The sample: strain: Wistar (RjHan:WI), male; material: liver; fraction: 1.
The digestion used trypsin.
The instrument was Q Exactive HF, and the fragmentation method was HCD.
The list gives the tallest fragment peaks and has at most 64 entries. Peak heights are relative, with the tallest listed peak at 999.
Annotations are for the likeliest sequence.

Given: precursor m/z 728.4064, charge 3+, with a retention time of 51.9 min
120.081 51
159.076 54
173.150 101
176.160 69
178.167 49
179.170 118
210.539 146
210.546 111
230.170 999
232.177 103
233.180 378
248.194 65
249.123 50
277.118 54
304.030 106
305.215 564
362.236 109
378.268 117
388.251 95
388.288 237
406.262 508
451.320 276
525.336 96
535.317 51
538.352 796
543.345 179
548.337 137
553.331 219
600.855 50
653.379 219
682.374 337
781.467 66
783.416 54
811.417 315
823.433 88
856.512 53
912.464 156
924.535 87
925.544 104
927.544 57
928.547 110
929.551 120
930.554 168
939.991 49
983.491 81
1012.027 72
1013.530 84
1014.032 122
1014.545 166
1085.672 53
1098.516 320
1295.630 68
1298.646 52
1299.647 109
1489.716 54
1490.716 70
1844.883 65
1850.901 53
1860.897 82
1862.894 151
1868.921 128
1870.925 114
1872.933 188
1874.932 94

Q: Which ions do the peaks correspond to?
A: 451.320 y1 +K[TMTpro] | 538.352 y2 +S | 653.379 y3 +D | 1085.672 y4 +K[TMTpro] | 543.345 y4++ | 600.855 y5++ +D | 406.262 b1 +[TMTpro]-T | 553.331 b2 +F | 682.374 b3 +E | 811.417 b4 +E | 912.464 b5 +T | 823.433 b9++ | 535.317 b2-H2O | 378.268 a1 | 525.336 a2 | 783.416 a4 | 120.081 imm. F | 305.215 intact tag

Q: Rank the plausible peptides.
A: [TMTpro]-TFEETADK[TMTpro]DSK[TMTpro] - 99%

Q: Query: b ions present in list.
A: b1, b2, b3, b4, b5 and b9.